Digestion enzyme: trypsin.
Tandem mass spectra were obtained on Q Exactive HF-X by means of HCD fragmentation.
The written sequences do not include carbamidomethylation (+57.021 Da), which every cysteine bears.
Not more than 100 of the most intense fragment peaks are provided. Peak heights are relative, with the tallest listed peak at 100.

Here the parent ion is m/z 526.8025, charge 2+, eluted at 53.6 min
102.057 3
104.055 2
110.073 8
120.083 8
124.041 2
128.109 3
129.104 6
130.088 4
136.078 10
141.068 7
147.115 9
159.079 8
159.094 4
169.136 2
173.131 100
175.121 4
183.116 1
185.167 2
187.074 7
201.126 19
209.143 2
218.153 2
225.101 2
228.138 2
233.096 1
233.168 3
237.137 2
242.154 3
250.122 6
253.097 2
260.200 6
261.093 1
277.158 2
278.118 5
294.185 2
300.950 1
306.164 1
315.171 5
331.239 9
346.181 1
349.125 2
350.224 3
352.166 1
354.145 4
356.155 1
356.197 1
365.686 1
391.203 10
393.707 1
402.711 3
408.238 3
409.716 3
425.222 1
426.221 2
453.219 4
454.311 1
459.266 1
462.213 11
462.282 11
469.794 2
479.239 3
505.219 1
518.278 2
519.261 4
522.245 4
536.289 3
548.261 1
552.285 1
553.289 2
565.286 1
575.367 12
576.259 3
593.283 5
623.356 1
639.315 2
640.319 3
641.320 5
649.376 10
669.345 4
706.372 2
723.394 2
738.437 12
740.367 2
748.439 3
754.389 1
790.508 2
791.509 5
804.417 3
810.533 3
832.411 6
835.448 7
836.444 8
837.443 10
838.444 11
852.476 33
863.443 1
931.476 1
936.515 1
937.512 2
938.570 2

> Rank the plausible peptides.
1. SLNYLMALK	confident, 99%

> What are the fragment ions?
147.115 -> y1; 260.200 -> y2; 331.239 -> y3; 462.282 -> y4; 575.367 -> y5; 738.437 -> y6; 852.476 -> y7; 201.126 -> b2; 315.171 -> b3; 129.104 -> y1-H2O; 130.088 -> y1-NH3; 835.448 -> y7-NH3; 183.116 -> b2-H2O; 173.131 -> a2; 228.138 -> int. LN; 250.122 -> int. NY-CO; 277.158 -> int. YL; 278.118 -> int. NY; 391.203 -> int. LNY; 479.239 -> int. YLMA; 522.245 -> int. NYLM; 104.055 -> immonium M; 136.078 -> immonium Y

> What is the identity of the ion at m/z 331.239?
For m/z 331.239, the assignment is y3: the last 3 residues (ALK), charge 1+.

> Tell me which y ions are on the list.
y1, y2, y3, y4, y5, y6 and y7.